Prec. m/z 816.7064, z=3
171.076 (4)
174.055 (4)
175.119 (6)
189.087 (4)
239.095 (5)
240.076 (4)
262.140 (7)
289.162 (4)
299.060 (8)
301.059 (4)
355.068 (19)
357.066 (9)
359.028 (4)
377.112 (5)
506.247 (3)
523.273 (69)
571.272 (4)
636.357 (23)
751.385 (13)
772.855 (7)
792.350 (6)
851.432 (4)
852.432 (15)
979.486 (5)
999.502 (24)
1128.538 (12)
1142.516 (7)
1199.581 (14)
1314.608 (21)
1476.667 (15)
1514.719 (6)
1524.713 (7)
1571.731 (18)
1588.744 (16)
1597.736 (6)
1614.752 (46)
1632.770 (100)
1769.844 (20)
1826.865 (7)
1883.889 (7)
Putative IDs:
1. STW[Dioxidation]GTGGPGTTVDAEFTDIPHNR, 85%
2. other, 15%
Modifications: dioxidation on W3; Formula: C104H154N30O39; Precursor error: -0.6 ppm; Intensity explained: 47%; Backbone bonds with an ion: 15 of 22; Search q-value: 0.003; From protein: dolichyl-phosphooligosaccharide-protein glycotransferase (NVIE_025270, A0A060HUN4); Position in protein: 814-836; Species: Nitrososphaera viennensis; Precursor neutral mass: 2447.097 Da; Stretches of unproven order: S1-T2, W3-T5, P8-T10, T11-V12, P20-H21
Ions assigned: 523.273 y4+; 999.502 y8+; 636.357 y5+; 1314.608 y11+; 1769.844 y16+; 852.432 y7+; 1199.581 y10+; 751.385 y6+; 1128.538 y9+; 1826.865 y17+; 1883.889 y18+; 262.140 y4++; 1514.719 y13+; 175.119 y1+; 189.087 b2+; 571.272 internal PGTTVD; 171.076 b2-H2O+; 289.162 y2+; 506.247 y4-NH3+

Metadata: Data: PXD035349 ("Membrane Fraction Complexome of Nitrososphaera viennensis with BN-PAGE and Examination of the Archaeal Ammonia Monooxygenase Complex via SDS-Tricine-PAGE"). Sample origin: Nitrososphaera viennensis EN76. Conditions of this sample: strain: EN76; material: membrane fraction; medium: freshwater medium with ammonium chloride and pyruvate; setting: continuous bioreactor culture; extract: n-dodecyl-beta-D-maltoside solubilised membrane proteins, gel bands. Digested with trypsin. The measurements were made on Q Exactive HF. Multiply charged fragments may be listed at their singly charged m/z, since the data were charge-deconvoluted.